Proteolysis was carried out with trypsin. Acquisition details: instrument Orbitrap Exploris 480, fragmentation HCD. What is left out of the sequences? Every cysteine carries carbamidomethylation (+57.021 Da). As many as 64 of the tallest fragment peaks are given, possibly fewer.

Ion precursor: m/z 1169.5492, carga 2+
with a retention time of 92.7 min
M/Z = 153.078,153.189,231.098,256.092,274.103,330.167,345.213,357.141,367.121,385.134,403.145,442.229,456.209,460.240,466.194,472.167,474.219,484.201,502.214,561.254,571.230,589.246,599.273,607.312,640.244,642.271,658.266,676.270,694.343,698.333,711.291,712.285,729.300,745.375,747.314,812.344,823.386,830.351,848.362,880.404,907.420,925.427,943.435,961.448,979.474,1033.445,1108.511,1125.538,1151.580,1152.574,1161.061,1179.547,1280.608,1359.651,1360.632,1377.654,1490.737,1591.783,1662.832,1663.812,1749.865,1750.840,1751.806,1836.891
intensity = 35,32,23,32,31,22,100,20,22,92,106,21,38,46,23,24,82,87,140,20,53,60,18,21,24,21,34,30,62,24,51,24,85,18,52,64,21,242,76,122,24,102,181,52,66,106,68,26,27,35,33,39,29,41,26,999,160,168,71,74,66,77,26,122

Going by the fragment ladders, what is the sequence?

For the precursor at m/z 1169.5492 in charge state 2+, the neutral mass is 2337.084 Da.

Reading from the C-terminal end, the y series starts at water plus a proton (19.018):
y? 345.213: +326.195 = residues left unassigned
y? 460.240: +115.027 = D
y? 607.312: +147.072 = F
y? 694.343: +87.031 = S
y? 823.386: +129.043 = E
y? 880.404: +57.018 = G
y? 979.474: +99.070 = V
y? 1108.511: +129.037 = E
y? 1179.547: +71.036 = A
y? 1280.608: +101.061 = T
y? 1377.654: +97.046 = P
y? 1490.737: +113.083 = L/I
y? 1591.783: +101.046 = T
y? 1662.832: +71.049 = A
y? 1749.865: +87.033 = S
y? 1836.891: +87.026 = S
Intact peptide (MH+) less the final y ion: 501.20 = residues left unassigned

Take a proton (1.007) as the start and read the b series from the N-terminus:
b? 274.103: +273.096 = a gap that may be C(+57.02) + L/I, or S + W (this step gives no order)
b? 403.145: +129.042 = E
b? 502.214: +99.069 = V
b? 589.246: +87.032 = S
b? 676.270: +87.024 = S
b? 747.314: +71.044 = A
b? 848.362: +101.048 = T
b? 961.448: +113.086 = L/I

Sequence with mass gaps: <gap 273.096>EVSSATLPTAEVGESFD<gap 326.195>. L = Leu or Ile.

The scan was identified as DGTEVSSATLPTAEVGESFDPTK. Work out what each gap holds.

DGT weighs 273.096, for the gap of 273.096.
PTK weighs 326.195, for the gap of 326.195.
Its calculated mass is 2337.086 Da, and the precursor gives 2337.084.

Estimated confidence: 99%
Explained peaks: y_13 1377.654, b_9-H2O 830.351, b_10-H2O 943.435, y_15 1591.783, y_14 1490.737, b_5 502.214, y_18 1836.891, y_8 880.404, b_4 403.145, y_3 345.213, b_4-H2O 385.134, b_5-H2O 484.201, b_8-H2O 729.300, a_5 474.219, b_9 848.362, y_16 1662.832, y_10 1108.511, y_17 1749.865, y_9 979.474, y_6 694.343, b_6 589.246, b_6-H2O 571.230, b_8 747.314, b_10 961.448, y_4 460.240, y_11 1179.547, b_7-H2O 658.266, b_3-H2O 256.092, b_3 274.103, b_7 676.270, y_12 1280.608, y_13-NH3 1360.632, int TE 231.098, int TEV 330.167, y_4-H2O 442.229, y_5 607.312, y_7 823.386, a_6 561.254